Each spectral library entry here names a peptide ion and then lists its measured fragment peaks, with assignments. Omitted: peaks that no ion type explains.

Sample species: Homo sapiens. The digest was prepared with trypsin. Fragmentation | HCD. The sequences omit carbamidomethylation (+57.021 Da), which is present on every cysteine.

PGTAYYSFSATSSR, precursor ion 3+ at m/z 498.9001
120.081:100.0 (immonium F)
136.076:45.3 (immonium Y)
155.082:5.4 (b2)
175.119:6.3 (y1)
207.113:19.7 (int. AY-CO)
235.108:12.8 (int. AY)
238.119:11.4 (b3-H2O)
256.130:6.4 (b3)
262.151:7.2 (y2)
309.156:3.2 (b4-H2O)
327.166:12.3 (b4)
349.183:27.9 (y3)
450.231:77.0 (y4)
462.237:8.3 (a5)
472.220:15.4 (b5-H2O)
490.230:30.7 (b5)
503.257:11.3 (y5-H2O)
521.269:55.5 (y5)
590.291:23.5 (y6-H2O)
608.300:96.6 (y6)
635.284:11.6 (b6-H2O)
653.293:21.6 (b6)
722.316:20.6 (b7-H2O)
737.360:7.0 (y7-H2O)
740.322:15.5 (b7)
755.370:14.8 (y7)
824.396:7.8 (y8-H2O)
842.404:6.9 (y8)
869.388:5.9 (b8-H2O)
Certainty: 0.99

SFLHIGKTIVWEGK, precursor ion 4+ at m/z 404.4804
110.071:21.7 (immonium H)
120.081:32.8 (immonium F)
129.102:30.8 (y1-H2O)
130.086:8.2 (y1-NH3)
147.112:8.4 (y1)
159.091:25.4 (immonium W)
186.123:15.5 (y2-H2O)
204.134:44.9 (y2)
207.112:100.0 (a2)
223.155:18.0 (int. LH-CO)
234.123:10.8 (b4-H2O(2+))
235.107:11.9 (b2)
251.150:47.9 (int. LH)
251.618:7.4 (y4-NH3(2+))
286.155:6.8 (int. VW)
315.165:31.8 (y3-H2O)
333.176:19.4 (y3)
364.234:12.6 (int. LHI)
398.218:14.0 (int. FLH)
423.242:11.8 (y11(3+))
460.938:6.2 (y12(3+))
519.255:51.2 (y4)
565.830:9.4 (y10(2+))
618.323:37.7 (y5)
634.359:7.8 (y11(2+))
731.406:9.9 (y6)
832.455:10.2 (y7)
Certainty: 0.99